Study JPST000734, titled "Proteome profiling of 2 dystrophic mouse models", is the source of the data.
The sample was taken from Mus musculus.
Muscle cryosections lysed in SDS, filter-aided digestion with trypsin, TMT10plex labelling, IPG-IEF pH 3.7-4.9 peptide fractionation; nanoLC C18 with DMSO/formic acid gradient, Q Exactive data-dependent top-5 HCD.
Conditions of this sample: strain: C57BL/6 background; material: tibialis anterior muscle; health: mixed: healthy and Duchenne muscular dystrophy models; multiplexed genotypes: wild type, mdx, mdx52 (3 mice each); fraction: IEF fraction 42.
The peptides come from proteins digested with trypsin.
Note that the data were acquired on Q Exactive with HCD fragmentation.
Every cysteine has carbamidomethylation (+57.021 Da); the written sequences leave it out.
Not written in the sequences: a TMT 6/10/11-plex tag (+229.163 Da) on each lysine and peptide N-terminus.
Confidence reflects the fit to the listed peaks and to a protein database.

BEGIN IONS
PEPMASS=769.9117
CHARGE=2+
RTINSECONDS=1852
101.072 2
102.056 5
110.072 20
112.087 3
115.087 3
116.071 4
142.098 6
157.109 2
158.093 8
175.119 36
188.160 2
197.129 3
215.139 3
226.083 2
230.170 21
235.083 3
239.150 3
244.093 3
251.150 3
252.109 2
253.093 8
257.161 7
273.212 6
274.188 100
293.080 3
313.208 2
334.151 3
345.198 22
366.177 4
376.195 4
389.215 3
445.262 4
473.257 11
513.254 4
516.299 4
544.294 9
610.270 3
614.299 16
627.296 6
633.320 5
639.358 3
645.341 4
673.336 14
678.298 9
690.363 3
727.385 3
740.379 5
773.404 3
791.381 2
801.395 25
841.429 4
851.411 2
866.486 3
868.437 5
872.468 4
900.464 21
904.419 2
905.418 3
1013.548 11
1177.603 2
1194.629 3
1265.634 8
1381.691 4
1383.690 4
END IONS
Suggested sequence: DQAEQVLHDVR
ID confidence: very strong, 99%
Mods: only the fixed ones | Monoisotopic mass: 1537.8052 Da | Mass error: +2.4 ppm | Explained intensity: 74% | Cleavages seen: 10 of 10 | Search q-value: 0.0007 | Organism: Mus musculus | Measured neutral mass: 1537.809 Da | Stretches of unproven order: none
Annotation: 274.188 (y2+) | 175.119 (y1+) | 801.395 (b5+) | 345.198 (b1+) | 230.170 (cleaved tag) | 900.464 (b6+) | 110.072 (immonium H) | 673.336 (b4+) | 1013.548 (b7+) | 473.257 (b2+) | 544.294 (b3+) | 253.093 (internal HD) | 1265.634 (b9+) | 158.093 (y1-NH3+) | 257.161 (y2-NH3+) | 102.056 (immonium E) | 633.320 (b9++) | 516.299 (a3+) | 872.468 (a6+) | 445.262 (a2+) | 645.341 (a4+) | 366.177 (internal LHD) | 773.404 (a5+) | 112.087 (immonium R-NH3) | 1194.629 (y10+) | 389.215 (y3+) | 866.486 (y7+) | 251.150 (internal LH) | 639.358 (y5+) | 157.109 (y1-H2O+) | 1177.603 (y10-NH3+) | 101.072 (immonium Q)